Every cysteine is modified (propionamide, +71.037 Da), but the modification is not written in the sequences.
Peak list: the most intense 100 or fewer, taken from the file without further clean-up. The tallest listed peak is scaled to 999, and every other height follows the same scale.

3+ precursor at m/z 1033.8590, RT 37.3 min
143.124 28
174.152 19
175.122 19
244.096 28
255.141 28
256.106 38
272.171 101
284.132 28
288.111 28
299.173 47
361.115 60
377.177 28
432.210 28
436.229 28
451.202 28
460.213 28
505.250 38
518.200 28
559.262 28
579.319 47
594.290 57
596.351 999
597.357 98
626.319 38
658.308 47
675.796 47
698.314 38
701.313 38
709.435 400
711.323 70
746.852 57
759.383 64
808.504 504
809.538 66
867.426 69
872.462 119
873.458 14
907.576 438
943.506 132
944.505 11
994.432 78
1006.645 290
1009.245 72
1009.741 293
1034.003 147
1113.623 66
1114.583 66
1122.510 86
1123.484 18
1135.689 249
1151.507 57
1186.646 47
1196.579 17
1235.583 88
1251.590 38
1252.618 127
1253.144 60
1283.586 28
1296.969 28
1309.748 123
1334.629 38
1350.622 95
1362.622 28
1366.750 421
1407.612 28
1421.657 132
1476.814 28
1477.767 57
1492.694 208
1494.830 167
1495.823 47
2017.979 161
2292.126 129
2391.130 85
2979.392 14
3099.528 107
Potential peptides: {"AQVTGHMGPDQLDAALQGCEVVVIPAGVPR": "99%"}
Modifications: only the fixed ones
Calculated mass: 3098.5641 Da
Intensity explained: 70%
Backbone bonds with an ion: 19 of 29
From protein: Malate dehydrogenase (A0A8C4I617)
Location: 74-103
Neutral mass: 3098.555 Da
Order not shown by the fragments: A1-V3, T4-H6, M7-D10, P25-V28
Interpreted peaks:
596.351	y6
808.504	y8
907.576	y9
1366.750	y13
709.435	y7
1006.645	y10
1135.689	y11
1492.694	b15
1494.830	y14
1421.657	b14
2292.126	b22
1252.618	b24²⁺
1309.748	y12
272.171	y2
597.357	y6 iso1
1350.622	b13
1235.583	b12
1122.510	b11
2391.130	b23
994.432	b10
711.323	b14²⁺
867.426	b17²⁺
594.290	b6
746.852	b15²⁺
1477.767	y14-NH3
299.173	b3
579.319	y6-NH3
675.796	b13²⁺
1495.823	y14 iso1
255.141	y2-NH3
1476.814	y14-H2O
175.122	y1

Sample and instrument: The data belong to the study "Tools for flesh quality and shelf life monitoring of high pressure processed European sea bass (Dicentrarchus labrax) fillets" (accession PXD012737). The sample was taken from Dicentrarchus labrax. The sample: run type: pooled QC. The digestion used trypsin. Which instrument? TripleTOF 5600.